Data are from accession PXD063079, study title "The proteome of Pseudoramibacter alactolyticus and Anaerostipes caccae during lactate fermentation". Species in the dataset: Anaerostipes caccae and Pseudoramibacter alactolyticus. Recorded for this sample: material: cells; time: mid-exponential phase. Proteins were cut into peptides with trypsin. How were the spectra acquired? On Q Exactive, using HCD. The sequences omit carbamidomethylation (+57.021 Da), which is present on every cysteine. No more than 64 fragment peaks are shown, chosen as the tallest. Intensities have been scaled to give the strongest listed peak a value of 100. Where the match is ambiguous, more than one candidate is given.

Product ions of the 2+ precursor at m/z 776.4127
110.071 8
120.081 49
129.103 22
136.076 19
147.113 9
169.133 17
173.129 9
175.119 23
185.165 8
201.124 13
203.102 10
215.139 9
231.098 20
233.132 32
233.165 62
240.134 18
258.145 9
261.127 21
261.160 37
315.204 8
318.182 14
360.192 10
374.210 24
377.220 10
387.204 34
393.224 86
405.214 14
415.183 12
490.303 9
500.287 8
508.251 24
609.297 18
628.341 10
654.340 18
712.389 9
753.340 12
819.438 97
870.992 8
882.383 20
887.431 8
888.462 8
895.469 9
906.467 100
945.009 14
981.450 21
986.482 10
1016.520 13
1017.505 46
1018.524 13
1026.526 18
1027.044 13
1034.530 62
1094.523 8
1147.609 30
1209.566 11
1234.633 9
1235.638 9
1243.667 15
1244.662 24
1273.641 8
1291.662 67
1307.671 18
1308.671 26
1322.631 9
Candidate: FLGSIQSPITN[Deamidated]FAR - 0.99
Calculated mass: 1550.8093 Da
Mass error: +1.0 ppm
Matched intensity: 63%
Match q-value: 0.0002
Protein: Large ribosomal subunit protein uL10 (rplJ, B0MHE3)
Position in protein: 138-151
Annotation: 120.081 (immonium F), 173.129 (internal SI-CO), 175.119 (y1), 201.124 (internal SI), 215.139 (internal IT), 233.165 (a2), 240.134 (internal LGS-H2O), 258.145 (internal LGS), 261.160 (b2), 318.182 (b3), 377.220 (a4), 387.204 (b4-H2O), 393.224 (y3), 405.214 (b4), 500.287 (b5-H2O), 508.251 (y4), 609.297 (y5), 628.341 (b6-H2O), 819.438 (y7), 888.462 (y8-H2O), 906.467 (y8), 1016.520 (y9-H2O), 1017.505 (y9-NH3), 1034.530 (y9), 1147.609 (y10), 1234.633 (y11), 1235.638 (y11 M+1), 1273.641 (y12-H2O), 1291.662 (y12)